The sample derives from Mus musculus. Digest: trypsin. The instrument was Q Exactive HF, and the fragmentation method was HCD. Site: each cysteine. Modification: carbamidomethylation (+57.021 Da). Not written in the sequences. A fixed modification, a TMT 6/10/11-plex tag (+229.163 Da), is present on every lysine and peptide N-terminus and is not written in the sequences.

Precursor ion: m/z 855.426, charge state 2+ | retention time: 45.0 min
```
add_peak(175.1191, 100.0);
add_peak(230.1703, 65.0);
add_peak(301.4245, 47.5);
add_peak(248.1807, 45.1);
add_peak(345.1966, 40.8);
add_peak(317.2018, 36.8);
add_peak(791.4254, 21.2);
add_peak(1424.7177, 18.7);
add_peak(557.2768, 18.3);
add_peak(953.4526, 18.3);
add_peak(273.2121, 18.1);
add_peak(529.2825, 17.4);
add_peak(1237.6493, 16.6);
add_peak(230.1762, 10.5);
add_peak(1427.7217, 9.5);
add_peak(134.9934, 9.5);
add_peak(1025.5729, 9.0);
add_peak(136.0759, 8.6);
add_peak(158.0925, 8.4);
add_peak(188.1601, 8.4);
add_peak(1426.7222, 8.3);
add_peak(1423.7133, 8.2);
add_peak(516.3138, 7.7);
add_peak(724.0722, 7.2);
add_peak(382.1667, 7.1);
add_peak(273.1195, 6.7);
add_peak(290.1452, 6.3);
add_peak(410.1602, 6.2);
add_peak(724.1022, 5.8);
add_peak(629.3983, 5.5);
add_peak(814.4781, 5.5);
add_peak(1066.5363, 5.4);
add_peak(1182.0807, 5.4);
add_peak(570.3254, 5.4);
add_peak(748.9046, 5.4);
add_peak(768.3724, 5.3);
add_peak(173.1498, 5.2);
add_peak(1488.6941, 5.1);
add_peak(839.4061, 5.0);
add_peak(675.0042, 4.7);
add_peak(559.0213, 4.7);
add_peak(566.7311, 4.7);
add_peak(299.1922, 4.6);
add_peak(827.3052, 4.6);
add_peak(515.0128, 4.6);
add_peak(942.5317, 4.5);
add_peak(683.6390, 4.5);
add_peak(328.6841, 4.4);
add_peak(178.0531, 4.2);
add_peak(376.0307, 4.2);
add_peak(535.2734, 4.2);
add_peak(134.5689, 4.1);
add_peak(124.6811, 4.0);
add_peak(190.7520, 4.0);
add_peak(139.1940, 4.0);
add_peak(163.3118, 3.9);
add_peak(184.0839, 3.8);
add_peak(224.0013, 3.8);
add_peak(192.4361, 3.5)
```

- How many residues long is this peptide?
  12 amino acid residues.

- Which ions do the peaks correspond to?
  158.0925 y1-17
175.1191 y1
230.1703 cleaved tag
273.1195 y2-17
290.1452 y2
317.2018 a1
345.1966 b1
516.3138 y4
557.2768 b3-64
629.3983 y5
814.4781 y7
942.5317 y8
1025.5729 y9-64

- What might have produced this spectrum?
  DM(ox)EM(ox)QANLLLDR (confidence 99%)

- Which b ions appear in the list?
  b1.

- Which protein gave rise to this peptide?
  Laminin subunit alpha-1 (Lama1, P19137), residues 2080 to 2091.